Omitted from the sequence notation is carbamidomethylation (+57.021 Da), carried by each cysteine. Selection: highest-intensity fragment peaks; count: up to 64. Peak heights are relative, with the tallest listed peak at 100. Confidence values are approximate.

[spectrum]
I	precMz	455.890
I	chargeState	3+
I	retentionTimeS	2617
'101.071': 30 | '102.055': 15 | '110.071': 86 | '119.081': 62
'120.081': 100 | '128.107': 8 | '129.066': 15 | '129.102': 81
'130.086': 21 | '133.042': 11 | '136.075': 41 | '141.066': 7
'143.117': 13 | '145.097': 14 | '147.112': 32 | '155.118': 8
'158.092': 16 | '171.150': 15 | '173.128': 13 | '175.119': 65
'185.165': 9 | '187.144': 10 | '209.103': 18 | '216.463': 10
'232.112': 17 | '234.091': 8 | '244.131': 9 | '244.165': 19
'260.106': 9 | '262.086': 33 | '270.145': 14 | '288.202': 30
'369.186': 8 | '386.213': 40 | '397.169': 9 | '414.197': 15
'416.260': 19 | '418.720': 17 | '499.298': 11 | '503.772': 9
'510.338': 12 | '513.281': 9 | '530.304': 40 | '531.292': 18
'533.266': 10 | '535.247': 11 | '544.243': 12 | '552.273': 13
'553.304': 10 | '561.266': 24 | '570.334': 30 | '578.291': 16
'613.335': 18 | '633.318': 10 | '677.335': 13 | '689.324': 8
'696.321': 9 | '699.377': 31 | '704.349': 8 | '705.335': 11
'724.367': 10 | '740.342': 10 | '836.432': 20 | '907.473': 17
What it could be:
#1 [Delta:H(2)C(2)]-KDSGFQM[Oxidation]NQLR: 80%
Observed mass: 1364.648 Da
Interpreted peaks: 101.071 -> imm. Q, 120.081 -> imm. F, 155.118 -> b1, 158.092 -> y1-NH3, 175.119 -> y1, 270.145 -> b2, 288.202 -> y2, 397.169 -> b4-NH3, 414.197 -> b4, 416.260 -> y3, 513.281 -> y4-NH3, 530.304 -> y4, 544.243 -> b5-NH3, 561.266 -> b5, 677.335 -> y5, 689.324 -> b6

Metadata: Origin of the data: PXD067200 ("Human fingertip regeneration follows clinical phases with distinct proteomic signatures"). Origin (species): Homo sapiens. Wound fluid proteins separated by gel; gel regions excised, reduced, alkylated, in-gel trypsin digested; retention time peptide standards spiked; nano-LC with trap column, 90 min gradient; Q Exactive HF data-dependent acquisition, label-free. Sample conditions: material: wound fluid; clinical group: fingertip amputation wound; treatment: silicone finger cap. The peptides come from proteins digested with trypsin. Data were collected on Q Exactive HF.